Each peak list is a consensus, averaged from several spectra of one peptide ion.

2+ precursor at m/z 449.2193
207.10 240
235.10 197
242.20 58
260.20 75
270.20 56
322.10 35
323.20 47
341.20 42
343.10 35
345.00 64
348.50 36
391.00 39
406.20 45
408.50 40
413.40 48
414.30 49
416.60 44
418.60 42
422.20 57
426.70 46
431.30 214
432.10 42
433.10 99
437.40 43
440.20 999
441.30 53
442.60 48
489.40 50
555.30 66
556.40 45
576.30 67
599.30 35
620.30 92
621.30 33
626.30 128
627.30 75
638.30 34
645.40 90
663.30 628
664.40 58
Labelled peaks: a2 = 207.10 | b2 = 235.10 | y2-H2O = 242.20 | y2 = 260.20 | b3 = 322.10 | y4-H2O = 414.30 | prec-H2O 2+ = 440.20 | y6 = 576.30 | b7-H2O = 620.30 | b7-H2O isotope = 621.30 | b7 = 638.30 | y7-H2O = 645.40 | y7 = 663.30 | y7 isotope = 664.40
Candidate peptides: {"SFSSGGDIK": "99%"}
Mods: none
Chemical formula: C38H60N10O15
Matched intensity: 63%
Protein: Small ribosomal subunit protein mS47 (snr1, O74802)
Position in protein: 112-120
Order not fixed by the main ion series: S1-F2, S4-D7, I8-K9

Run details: The biological material was derived from Schizosaccharomyces pombe. Fragmentation: CID. MS2 resolution: low (0.5 m/z tolerance).